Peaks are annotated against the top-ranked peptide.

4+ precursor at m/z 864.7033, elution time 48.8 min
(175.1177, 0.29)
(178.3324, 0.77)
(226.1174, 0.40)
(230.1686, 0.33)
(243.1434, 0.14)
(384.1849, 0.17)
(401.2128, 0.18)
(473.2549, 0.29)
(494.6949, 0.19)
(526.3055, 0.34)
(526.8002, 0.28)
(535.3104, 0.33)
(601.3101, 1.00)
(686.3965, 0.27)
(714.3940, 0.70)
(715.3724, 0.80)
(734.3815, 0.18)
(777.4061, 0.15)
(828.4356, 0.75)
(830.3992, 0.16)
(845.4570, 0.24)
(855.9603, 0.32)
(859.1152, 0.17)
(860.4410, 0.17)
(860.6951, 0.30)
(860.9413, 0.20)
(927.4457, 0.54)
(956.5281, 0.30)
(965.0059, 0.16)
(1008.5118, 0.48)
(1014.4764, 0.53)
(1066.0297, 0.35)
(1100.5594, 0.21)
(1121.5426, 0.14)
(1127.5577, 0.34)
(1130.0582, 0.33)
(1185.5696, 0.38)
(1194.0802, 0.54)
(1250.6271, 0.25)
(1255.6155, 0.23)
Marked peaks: y(1) +R 175.12, y(3) +PE 401.21, y(7) 715.37, y(8) +D 830.40, y(9) +P 927.45, y(10) +S 1014.48, y(11) +I 1127.56, y(12) +Q 1255.62, y(16)++ 965.01, y(17)++ +S 1008.51, y(18)++ +D 1066.03, y(19)++ +Q 1130.06, y(20)++ +Q 1194.08, y(21)++ +I 1250.63, b(7) 956.53, b(8)++ +I 535.31, y(3)-NH3 384.18, y(19)-NH3++ 1121.54, y(20)-NH3++ 1185.57, b(8)-H2O++ 526.31, b(8)-NH3++ 526.80, precursor-NH3++++ 860.44, whole tag 230.17, precursor-NH3++++ isotope 860.70, precursor-NH3++++ 2nd isotope 860.94
What it could be:
1) GGEQINK(tmt)IQQDSGC(cam)K(tmt)VQISPDSGGLPER (0.99)
Mass error: -1.1 ppm | Backbone bonds with an ion: 14 of 27 | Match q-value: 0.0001 | Neutral mass: 3454.784 Da | Residues whose order the peaks leave open: G1-K7, G13-V16, S22-L25, P26-E27

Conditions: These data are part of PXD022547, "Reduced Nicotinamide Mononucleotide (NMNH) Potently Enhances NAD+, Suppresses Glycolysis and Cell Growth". In terms of species, the sample is from Homo sapiens. The sample: material: cultured cells. The enzyme used for digestion was trypsin. Setup: Orbitrap Fusion Lumos, HCD.